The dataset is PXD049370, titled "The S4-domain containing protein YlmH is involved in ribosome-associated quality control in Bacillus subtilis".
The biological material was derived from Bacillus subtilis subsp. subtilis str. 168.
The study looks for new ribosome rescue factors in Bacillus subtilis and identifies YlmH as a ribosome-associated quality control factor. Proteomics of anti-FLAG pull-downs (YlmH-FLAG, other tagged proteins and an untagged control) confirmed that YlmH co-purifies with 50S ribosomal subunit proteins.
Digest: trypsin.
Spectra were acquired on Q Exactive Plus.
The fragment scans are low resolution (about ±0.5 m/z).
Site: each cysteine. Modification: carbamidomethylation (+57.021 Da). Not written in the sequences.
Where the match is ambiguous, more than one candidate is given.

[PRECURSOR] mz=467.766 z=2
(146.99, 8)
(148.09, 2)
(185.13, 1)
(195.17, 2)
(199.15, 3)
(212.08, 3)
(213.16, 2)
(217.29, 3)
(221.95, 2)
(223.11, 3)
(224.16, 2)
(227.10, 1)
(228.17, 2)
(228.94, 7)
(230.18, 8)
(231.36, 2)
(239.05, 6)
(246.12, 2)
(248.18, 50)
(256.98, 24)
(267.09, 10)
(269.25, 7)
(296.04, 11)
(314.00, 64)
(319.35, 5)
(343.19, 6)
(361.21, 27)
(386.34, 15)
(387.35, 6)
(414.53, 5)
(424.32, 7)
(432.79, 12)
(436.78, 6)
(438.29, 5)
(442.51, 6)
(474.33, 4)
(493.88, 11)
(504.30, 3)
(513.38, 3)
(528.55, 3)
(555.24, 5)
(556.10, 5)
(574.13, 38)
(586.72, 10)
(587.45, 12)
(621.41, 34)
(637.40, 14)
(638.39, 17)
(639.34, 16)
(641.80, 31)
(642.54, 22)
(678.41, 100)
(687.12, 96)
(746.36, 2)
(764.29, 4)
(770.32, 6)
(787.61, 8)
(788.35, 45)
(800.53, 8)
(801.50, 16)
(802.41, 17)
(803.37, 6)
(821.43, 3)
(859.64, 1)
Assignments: y1+ +K 146.99; y2+ +T 248.18; y3+ +L 361.21; y4+ +I 474.33; y5+ +F 621.41; y6+ +G 678.41; b2+ +[Formyl]-DI 256.98; b3+ +G 314.00; b5+ +FI 574.13; b6+ +L 687.12; b7+ +T 788.35; y2-H2O+ 230.18; y3-H2O+ 343.19; b2-H2O+ 239.05; b3-H2O+ 296.04; b7-H2O+ 770.32; a2+ 228.94
Ranked matches:
#1 [Formyl]-DIGFILTK	90%
Modified residues: formylation on the N-terminus
Calculated monoisotopic mass: 933.5171 Da
Organism: Bacillus subtilis
Precursor neutral mass: 933.517 Da